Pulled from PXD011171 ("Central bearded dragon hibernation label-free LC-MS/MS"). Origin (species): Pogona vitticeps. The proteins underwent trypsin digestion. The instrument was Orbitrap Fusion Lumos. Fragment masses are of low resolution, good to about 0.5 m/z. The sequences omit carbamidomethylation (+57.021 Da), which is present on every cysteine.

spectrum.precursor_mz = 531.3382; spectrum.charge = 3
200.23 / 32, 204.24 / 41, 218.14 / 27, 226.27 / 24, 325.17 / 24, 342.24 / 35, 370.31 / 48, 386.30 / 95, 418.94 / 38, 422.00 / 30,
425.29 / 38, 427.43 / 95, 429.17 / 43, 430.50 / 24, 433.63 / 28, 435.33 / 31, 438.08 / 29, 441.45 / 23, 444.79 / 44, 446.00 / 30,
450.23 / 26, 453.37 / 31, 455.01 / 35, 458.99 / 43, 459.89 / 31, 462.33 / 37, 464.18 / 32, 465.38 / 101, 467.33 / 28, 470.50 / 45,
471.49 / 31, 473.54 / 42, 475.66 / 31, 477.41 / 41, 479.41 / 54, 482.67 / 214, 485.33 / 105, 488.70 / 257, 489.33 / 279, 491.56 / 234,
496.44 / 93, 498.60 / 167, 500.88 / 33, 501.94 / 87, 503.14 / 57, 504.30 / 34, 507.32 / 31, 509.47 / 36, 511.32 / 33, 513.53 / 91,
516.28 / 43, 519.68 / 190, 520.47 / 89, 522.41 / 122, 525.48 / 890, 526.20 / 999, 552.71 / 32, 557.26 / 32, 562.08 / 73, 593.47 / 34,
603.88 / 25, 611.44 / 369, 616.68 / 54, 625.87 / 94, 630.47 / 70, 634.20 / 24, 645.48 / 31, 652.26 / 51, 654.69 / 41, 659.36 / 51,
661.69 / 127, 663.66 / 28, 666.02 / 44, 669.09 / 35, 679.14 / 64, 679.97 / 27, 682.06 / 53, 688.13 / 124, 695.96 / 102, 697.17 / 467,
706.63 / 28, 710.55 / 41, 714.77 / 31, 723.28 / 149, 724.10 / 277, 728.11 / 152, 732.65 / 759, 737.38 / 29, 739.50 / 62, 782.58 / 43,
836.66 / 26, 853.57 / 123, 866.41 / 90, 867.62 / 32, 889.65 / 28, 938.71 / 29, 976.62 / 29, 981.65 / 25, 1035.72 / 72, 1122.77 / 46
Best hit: ALREQVIKIVVPAR, moderate, 75% / something unlisted, very low, 25%
Peak labels:
  526.20 b_9^2
  525.48 precursor-H2O^3
  697.17 b_6
  625.87 b_11^2
  1122.77 y_10
  782.58 y_7
  938.71 b_8